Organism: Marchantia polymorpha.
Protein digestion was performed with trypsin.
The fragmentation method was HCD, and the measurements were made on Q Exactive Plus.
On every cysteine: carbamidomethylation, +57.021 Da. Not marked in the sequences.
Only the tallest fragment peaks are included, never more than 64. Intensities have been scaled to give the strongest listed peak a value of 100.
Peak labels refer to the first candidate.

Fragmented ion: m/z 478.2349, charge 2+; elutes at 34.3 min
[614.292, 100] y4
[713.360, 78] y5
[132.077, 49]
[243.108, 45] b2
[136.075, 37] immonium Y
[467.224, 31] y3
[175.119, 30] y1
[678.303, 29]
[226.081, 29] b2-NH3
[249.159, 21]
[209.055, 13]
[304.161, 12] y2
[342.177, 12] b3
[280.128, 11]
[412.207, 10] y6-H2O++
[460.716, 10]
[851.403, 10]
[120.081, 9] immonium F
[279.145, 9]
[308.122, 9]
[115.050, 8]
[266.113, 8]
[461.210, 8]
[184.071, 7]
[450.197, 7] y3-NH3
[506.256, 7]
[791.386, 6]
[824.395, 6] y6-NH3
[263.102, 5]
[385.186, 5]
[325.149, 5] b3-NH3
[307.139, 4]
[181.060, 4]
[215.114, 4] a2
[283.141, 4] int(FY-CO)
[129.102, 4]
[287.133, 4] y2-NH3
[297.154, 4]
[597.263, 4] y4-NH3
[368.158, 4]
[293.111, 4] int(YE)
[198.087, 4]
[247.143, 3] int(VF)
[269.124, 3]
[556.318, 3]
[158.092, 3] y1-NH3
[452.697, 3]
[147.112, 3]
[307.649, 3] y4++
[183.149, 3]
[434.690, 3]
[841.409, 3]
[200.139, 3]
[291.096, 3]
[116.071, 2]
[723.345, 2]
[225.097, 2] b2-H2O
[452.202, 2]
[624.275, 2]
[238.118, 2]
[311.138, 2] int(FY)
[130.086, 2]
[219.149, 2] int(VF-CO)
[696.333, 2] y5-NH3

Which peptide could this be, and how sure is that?
NQVFYER, secure, 99%

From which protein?
NADP-dependent oxidoreductase domain-containing protein (AXG93_4905s1160, A0A176VKX2), residues 247 to 253.

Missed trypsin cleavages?
Zero.